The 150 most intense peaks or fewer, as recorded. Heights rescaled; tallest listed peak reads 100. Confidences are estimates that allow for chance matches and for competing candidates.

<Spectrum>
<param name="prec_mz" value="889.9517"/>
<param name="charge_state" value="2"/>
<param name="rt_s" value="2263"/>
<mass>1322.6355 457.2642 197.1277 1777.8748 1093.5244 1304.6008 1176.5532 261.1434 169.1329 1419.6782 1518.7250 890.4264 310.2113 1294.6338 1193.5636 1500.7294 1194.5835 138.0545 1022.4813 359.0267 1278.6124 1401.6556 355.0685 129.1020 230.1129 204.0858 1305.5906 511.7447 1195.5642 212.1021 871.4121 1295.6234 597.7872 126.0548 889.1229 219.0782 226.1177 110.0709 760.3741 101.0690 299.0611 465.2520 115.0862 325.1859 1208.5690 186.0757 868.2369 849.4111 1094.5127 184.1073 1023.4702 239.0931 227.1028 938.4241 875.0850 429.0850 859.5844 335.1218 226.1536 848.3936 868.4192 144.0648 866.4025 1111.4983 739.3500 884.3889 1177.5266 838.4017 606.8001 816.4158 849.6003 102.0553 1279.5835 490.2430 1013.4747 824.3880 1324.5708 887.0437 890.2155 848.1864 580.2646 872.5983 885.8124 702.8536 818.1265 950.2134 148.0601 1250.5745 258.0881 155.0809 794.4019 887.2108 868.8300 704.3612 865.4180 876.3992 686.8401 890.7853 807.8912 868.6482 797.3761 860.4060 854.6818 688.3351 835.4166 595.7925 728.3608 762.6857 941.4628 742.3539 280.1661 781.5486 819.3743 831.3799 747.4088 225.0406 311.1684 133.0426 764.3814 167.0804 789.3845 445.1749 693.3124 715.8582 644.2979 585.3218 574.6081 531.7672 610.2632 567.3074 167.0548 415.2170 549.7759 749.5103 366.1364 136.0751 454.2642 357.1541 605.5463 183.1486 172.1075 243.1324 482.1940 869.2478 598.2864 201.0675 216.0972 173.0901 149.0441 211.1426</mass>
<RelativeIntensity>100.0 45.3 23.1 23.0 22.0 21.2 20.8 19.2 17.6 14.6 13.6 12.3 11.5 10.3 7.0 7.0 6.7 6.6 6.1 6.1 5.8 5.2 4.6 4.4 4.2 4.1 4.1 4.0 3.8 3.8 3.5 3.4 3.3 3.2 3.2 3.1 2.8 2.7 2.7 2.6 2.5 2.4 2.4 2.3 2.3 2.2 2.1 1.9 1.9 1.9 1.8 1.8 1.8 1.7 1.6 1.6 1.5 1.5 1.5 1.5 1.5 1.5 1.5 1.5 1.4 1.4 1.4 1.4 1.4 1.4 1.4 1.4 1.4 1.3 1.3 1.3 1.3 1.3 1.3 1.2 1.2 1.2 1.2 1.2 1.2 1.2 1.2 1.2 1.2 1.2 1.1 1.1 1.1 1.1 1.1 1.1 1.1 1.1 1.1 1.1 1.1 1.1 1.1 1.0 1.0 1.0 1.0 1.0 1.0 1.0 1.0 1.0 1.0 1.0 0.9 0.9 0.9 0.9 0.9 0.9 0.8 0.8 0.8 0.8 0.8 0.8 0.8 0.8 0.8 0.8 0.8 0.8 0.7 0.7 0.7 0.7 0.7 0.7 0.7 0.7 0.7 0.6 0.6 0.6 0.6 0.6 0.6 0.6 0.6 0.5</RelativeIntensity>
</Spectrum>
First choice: NPPRPETTEATQPVLE - very strong
Modified residues: none
Formula: C76H123N21O28
Cleavages seen: 9 of 15
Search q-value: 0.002
Order taken from the database: N1-P2, P3-R4, P5-E9
Matched peaks: Imm-Q (101.0690), Imm-E (102.0553), y1 (148.0601), internal AT-H2O (155.0809), internal PV-CO (169.1329), internal AT (173.0901), a2 (184.1073), internal PV (197.1277), b2 (212.1021), internal QP (226.1177), internal PE (227.1028), internal TQ (230.1129), y2-H2O (243.1324), y2 (261.1434), internal PVL (310.2113), internal QPV (325.1859), y4 (457.2642), b4 (465.2520), b9++ (511.7447), y5-H2O (567.3074), y5 (585.3218), b11++ (597.7872), b11++ isotope (598.2864), b15-NH3++ (807.8912), b15++ (816.4158), b9 (1022.4813), b10 (1093.5244), b11-H2O (1176.5532), b11-NH3 (1177.5266), b11 (1194.5835), a12 (1294.6338), b12-H2O (1304.6008), b12 (1322.6355), b13-H2O (1401.6556), b13 (1419.6782), b14-H2O (1500.7294), b14 (1518.7250)

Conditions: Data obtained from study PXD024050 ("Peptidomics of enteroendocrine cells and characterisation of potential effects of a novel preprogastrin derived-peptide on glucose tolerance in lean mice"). The sample was sourced from Mus musculus. Sample preparation did not include digestion with a protease. These spectra were measured on Q Exactive.